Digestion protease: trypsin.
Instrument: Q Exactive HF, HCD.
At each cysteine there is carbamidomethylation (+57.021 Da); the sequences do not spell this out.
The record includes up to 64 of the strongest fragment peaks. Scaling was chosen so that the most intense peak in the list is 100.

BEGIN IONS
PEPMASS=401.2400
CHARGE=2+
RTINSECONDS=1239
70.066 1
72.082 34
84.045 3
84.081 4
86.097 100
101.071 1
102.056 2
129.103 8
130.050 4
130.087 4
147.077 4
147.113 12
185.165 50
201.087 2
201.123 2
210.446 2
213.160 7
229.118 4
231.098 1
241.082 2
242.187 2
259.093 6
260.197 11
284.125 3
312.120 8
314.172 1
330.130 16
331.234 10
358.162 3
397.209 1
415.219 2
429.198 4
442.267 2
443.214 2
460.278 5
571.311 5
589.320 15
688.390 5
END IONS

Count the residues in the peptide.
7 residues.

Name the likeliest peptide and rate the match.
- LVEEALK - near certain

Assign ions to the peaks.
| m/z | ion |
|---|---|
| 72.08 | V immonium |
| 84.05 | E-H2O immonium |
| 84.08 | K-NH3 immonium |
| 86.10 | L/I immonium |
| 102.06 | E immonium |
| 129.10 | y1-H2O |
| 130.09 | y1-NH3 |
| 147.11 | y1 |
| 185.17 | a2 |
| 201.09 | EA internal |
| 201.12 | VE-CO internal |
| 213.16 | b2 |
| 229.12 | VE internal |
| 231.10 | EE-CO internal |
| 241.08 | EE-H2O internal |
| 242.19 | y2-H2O |
| 259.09 | EE internal |
| 260.20 | y2 |
| 312.12 | EEA-H2O internal |
| 314.17 | EAL internal |
| 330.13 | EEA internal |
| 331.23 | y3 |
| 358.16 | VEE internal |
| 429.20 | VEEA internal |
| 442.27 | y4-H2O |
| 443.21 | EEAL internal |
| 460.28 | y4 |
| 571.31 | y5-H2O |
| 589.32 | y5 |
| 688.39 | y6 |

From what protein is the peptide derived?
Apolipoprotein B (APOB, A0A452SJS0, Ursus americanus), residues 602 to 608; it is shared, with other genes numbering 6.

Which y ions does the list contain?
y1, y2, y3, y4, y5 and y6.

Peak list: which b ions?
b2.